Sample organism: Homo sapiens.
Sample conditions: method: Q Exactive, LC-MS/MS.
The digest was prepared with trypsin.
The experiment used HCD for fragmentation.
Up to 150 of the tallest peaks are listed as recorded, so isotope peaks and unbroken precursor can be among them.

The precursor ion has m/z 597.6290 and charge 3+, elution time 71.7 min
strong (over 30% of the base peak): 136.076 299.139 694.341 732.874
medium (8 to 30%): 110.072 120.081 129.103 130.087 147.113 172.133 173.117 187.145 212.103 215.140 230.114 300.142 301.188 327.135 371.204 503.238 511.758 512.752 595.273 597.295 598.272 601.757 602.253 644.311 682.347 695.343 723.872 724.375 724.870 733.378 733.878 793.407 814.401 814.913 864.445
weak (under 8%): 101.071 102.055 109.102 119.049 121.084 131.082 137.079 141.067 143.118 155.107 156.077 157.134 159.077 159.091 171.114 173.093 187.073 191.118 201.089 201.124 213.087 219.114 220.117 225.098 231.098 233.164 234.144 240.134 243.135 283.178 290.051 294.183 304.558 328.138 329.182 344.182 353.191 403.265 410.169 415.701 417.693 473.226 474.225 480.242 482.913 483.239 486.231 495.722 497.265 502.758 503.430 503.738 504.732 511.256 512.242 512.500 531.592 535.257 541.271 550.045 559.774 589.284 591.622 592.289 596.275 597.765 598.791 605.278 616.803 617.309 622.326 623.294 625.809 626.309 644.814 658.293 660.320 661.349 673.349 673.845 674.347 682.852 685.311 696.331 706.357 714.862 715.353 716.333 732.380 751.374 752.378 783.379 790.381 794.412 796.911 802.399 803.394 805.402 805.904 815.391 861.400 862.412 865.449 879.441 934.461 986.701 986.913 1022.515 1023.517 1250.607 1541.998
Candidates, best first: {"YYTLEEIQKHN(deam)HSK": "secure"}
Modifications: deamidation on N11
Formula: C80H119N21O26
Monoisotopic mass: 1789.8635 Da
Mass error: +0.9 ppm
Bonds covered: 11 of 13
Measured neutral mass: 1789.865 Da
What each peak is: 101.071 -> immonium Q; 102.055 -> immonium E; 110.072 -> immonium H; 129.103 -> y1-H2O; 130.087 -> y1-NH3; 136.076 -> immonium Y; 137.079 -> immonium Y+i; 147.113 -> y1; 187.145 -> internal TL-CO; 215.140 -> internal TL; 225.098 -> internal HS; 234.144 -> y2; 243.135 -> internal LE; 299.139 -> a2; 300.142 -> a2+i; 327.135 -> b2; 328.138 -> b2+i; 344.182 -> internal TLE; 353.191 -> y3-H2O; 371.204 -> y3; 410.169 -> b3-H2O; 473.226 -> internal TLEE; 474.225 -> internal TLEE+i; 486.231 -> y4; 541.271 -> b4; 591.622 -> parent-H2O^3; 605.278 -> y5-H2O; 616.803 -> y10-H2O^2; 617.309 -> y10-H2O^2+i; 623.294 -> y5; 625.809 -> y10^2; 626.309 -> y10^2+i; 644.311 -> b10-H2O^2; 644.814 -> b10-H2O^2+i; 673.349 -> y11-H2O^2; 673.845 -> y11-H2O^2+i; 674.347 -> y11-H2O^2+2i; 682.347 -> y11^2; 682.852 -> y11^2+i; 723.872 -> y12-H2O^2; 724.375 -> y12-NH3^2; 724.870 -> y12-NH3^2+i; 732.874 -> y12^2; 733.378 -> y12^2+i; 733.878 -> y12^2+2i; 751.374 -> y6; 752.378 -> y6+i; 805.402 -> y13-H2O^2; 805.904 -> y13-H2O^2+i; 814.401 -> y13^2; 862.412 -> y7-NH3; 879.441 -> y7; 1250.607 -> y10